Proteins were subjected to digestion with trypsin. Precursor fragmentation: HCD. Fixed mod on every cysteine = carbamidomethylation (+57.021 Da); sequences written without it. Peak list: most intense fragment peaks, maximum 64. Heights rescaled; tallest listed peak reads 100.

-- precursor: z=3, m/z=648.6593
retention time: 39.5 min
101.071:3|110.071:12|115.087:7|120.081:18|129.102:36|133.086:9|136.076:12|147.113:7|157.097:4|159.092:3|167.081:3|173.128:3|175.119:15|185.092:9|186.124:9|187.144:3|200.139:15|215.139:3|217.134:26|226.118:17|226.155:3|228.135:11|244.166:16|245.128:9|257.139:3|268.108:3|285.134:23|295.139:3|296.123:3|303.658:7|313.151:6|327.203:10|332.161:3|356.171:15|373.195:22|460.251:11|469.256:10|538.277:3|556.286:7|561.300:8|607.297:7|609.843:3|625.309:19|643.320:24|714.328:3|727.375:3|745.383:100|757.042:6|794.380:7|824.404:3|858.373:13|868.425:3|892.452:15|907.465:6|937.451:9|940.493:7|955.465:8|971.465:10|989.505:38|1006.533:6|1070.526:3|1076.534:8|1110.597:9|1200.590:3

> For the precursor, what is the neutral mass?
Computed: 1942.956 Da. Method: (m/z − 1.00728) × 3.

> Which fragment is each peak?
y1 +R at 175.119 | y4 +PTS at 460.251 | y5 +T at 561.300 | y7 +PS at 745.383 | y7++ at 373.195 | y8 +F at 892.452 | y9 +P at 989.505 | y10 +S at 1076.534 | b2 +FH at 285.134 | b3 +A at 356.171 | b4 +L at 469.256 | b5 +S at 556.286 | b6 +S at 643.320 | b8 +PQ at 868.425 | b9 +S at 955.465 | y7-H2O at 727.375 | b5-H2O at 538.277 | b6-H2O at 625.309 | b9-H2O at 937.451 | a2 at 257.139 | internal SP-CO at 157.097 | internal SP-H2O at 167.081 | internal SP at 185.092 | internal PF-CO at 217.134 | internal PQ at 226.118 | internal PF at 245.128 | internal SPQ-H2O at 295.139 | internal SPQ at 313.151 | internal SPF at 332.161 | Q immonium at 101.071 | H immonium at 110.071 | F immonium at 120.081

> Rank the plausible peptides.
1) FHALSSPQSPFPSTPTSR (0.99)